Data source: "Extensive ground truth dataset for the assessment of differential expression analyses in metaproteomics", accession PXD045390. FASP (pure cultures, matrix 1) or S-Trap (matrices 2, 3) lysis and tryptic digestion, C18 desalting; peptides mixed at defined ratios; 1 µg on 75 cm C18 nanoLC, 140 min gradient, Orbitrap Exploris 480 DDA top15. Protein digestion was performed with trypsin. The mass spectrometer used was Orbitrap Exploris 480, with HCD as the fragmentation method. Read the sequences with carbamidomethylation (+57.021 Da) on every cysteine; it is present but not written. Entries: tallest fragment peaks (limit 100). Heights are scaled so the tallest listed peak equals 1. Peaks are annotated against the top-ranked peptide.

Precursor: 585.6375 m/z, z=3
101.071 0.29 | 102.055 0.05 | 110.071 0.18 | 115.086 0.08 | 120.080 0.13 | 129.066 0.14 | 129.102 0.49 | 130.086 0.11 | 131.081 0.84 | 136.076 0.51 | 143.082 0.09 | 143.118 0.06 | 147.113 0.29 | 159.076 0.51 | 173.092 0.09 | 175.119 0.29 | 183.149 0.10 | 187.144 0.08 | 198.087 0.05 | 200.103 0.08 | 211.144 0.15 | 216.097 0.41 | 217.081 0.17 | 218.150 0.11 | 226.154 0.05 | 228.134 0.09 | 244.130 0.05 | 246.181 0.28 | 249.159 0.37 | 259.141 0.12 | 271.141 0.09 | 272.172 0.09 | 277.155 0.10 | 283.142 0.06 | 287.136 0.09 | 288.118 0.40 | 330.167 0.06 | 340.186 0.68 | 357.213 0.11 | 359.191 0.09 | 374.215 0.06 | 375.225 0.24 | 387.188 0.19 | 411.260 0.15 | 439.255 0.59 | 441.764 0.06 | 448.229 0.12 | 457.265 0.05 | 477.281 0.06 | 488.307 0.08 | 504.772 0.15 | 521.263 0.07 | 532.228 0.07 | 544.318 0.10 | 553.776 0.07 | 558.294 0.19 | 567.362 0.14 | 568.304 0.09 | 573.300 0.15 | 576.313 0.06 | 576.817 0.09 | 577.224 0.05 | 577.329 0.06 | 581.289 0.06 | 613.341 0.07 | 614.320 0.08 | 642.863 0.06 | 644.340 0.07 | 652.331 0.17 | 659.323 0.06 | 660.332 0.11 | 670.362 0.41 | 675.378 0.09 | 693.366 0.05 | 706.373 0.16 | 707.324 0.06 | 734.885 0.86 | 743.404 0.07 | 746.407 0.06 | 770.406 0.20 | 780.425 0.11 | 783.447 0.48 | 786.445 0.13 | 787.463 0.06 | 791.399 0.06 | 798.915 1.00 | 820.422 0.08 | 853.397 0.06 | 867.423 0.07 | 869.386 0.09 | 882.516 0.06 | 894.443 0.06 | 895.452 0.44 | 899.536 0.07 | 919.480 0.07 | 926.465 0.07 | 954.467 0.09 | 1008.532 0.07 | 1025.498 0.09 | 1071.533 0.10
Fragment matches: 175.12 y1 +R, 573.30 y5, 660.33 y6 +S, 1071.53 y9 +PWQ, 614.32 y10 2+ +R, 706.37 y12 2+ +AI, 734.89 y13 2+ +G, 770.41 y14 2+ +A, 798.92 y15 2+ +G, 159.08 b2 +SA, 216.10 b3 +G, 287.14 b4 +A, 198.09 b3-H2O, 131.08 a2, 259.14 a4, 200.10 internal AGA, 101.07 Q immonium, 102.06 E immonium
Shortlist:
#1 SAGAGAIRPWQSPETAR (99%)
Mods: none; Formula: C75H119N25O24; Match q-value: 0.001; Source protein: Aminoglycoside gentamicin resistance protein (RL1455, Q1MJB0); Neutral mass: 1753.891 Da